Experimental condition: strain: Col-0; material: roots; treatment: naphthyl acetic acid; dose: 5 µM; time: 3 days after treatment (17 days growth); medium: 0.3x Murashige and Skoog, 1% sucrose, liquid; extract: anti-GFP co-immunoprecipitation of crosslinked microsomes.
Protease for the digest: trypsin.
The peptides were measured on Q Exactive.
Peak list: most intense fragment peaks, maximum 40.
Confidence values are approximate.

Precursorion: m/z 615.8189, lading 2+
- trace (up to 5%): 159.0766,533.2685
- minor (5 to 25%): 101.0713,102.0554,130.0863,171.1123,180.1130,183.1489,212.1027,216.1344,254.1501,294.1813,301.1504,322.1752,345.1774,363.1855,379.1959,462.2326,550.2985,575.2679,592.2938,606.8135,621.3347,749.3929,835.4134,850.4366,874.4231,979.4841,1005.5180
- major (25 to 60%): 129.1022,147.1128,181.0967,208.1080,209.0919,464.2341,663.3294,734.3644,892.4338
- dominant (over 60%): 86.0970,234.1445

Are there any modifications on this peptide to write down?
No, none to report.

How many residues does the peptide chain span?
It has 12 residues.

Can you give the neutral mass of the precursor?
1229.623 Da; that is (m/z − 1.00728) times 2.

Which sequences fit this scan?
QPIGTAAQTESK
Chance of being right: 0.99

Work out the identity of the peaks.
  86.0970 L/I immonium
  101.0713 a1
  102.0554 E immonium
  129.1022 y1-18
  130.0863 y1-17
  147.1128 y1
  159.0766 int GT
  171.1123 int IG
  208.1080 b2-18
  209.0919 b2-17
  216.1344 y2-18
  234.1445 y2
  301.1504 int AQT
  322.1752 b3-17
  345.1774 y3-18
  363.1855 y3
  379.1959 b4-17
  464.2341 y4
  550.2985 b6-18
  575.2679 y5-17
  592.2938 y5
  606.8135 precursor-18^2
  621.3347 b7-18
  663.3294 y6
  734.3644 y7
  749.3929 b8-18
  835.4134 y8
  850.4366 b9-18
  874.4231 y9-18
  892.4338 y9
  979.4841 b10-18
  1005.5180 y10

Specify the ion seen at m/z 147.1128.
The ion y1 gives the peak at m/z 147.1128; it corresponds to the last residue (K), charge 1+.

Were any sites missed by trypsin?
Missed cleavages: none.

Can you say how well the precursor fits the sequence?
The calculated m/z is 615.8199, so the error is -1.6 ppm.

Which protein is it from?
Probable aquaporin PIP1-5 (PIP1-5, Q8LAA6), residues 19 to 30.